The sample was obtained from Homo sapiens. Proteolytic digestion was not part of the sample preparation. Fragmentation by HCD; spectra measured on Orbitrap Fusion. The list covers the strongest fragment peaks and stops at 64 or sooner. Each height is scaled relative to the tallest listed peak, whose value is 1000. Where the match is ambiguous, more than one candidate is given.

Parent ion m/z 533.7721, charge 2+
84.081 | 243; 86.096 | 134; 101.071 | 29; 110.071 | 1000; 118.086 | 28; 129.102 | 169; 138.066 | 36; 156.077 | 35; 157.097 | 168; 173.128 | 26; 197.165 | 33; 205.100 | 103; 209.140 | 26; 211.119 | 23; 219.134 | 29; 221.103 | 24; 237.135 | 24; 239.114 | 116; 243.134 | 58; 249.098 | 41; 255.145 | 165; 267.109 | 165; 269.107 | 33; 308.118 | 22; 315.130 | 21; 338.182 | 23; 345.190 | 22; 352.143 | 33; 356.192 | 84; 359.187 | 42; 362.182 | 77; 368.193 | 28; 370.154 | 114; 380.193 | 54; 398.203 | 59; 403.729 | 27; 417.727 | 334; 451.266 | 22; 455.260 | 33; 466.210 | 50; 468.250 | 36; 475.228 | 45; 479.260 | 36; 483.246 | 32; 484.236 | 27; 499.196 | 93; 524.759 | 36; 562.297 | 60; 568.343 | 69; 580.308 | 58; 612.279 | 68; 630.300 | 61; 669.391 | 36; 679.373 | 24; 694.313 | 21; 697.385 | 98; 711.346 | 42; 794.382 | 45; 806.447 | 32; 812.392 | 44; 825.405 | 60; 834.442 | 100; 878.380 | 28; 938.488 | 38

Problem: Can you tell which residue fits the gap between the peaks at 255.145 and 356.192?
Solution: Spacing 101.047 -> threonine (T), residue mass 101.048.

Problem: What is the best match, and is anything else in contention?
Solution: TMHELVTHV
Posterior probability: 0.99

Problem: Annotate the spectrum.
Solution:
- immonium H, 110.071
- y7^2+, 417.727
- y2, 255.145
- internal-HE, 267.109
- immonium L/I, 86.096
- internal-TH, 239.114
- b3, 370.154
- a2, 205.100
- y7, 834.442
- y6, 697.385
- b4, 499.196
- y3, 356.192
- internal-HEL-H2O, 362.182
- y5, 568.343
- b5, 612.279
- internal-EL, 243.134
- internal-HEL, 380.193
- b7-H2O, 794.382
- b8^2+, 475.228
- b7, 812.392
- b6, 711.346
- internal-HE-H2O, 249.098
- prec-H2O^2+, 524.759
- internal-HELV, 479.260
- y4, 455.260
- internal-MH, 269.107
- b3-H2O, 352.143
- y8^2+, 483.246
- y1, 118.086
- y2-H2O, 237.135
- y6-H2O, 679.373
- internal-TH-H2O, 221.103
- y3-H2O, 338.182
- internal-TH-CO, 211.119
- internal-LVTH, 451.266

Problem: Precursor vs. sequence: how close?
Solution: That is an error of +1.8 ppm, since the calculated m/z is 533.7711.

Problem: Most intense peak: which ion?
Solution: Peak at m/z 110.071, assigned immonium H: the immonium ion of histidine.